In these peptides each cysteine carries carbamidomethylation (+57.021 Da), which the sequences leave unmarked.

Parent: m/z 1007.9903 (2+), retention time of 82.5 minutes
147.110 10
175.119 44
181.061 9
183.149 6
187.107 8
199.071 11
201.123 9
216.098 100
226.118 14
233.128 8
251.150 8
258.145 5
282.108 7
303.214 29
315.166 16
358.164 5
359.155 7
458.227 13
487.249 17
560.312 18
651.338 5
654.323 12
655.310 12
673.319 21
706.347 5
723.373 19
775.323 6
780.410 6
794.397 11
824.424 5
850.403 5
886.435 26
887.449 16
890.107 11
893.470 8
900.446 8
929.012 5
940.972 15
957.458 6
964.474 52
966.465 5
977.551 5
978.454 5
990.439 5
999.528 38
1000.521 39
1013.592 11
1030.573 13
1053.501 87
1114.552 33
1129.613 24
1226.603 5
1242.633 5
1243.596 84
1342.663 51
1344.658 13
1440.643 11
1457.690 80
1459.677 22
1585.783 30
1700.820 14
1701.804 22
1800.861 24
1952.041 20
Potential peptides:
1) SQVDKDVEDLYYAGEKR (firm)
Modifications: none
Calculated mass: 2013.9643 Da
Explained intensity: 58%
Cleavages seen: 14 of 16
Observed mass: 2013.966 Da
Order not shown by the fragments: A13-E15
Annotation: y1+ 175.12, y2+ 303.21, y5+ 560.31, y6+ 723.37, y7+ 886.44, y8+ 999.53, y9+ 1114.55, y10+ 1243.60, y11+ 1342.66, y12+ 1457.69, y13+ 1585.78, y14+ 1700.82, y15++ 900.45, y16++ 964.47, b2+ 216.10, b3+ 315.17, b6+ 673.32, y6-NH3+ 706.35, b2-NH3+ 199.07, b6-H2O+ 655.31, EK internal 258.15, DKD internal 359.16, VDKD internal 458.23

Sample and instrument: The sample comes from Schistosoma mansoni. Recorded for this sample: material: male posterior third (back end); time: adult, 45 days after mouse infection; sex: male. Peptides were produced with trypsin as the protease.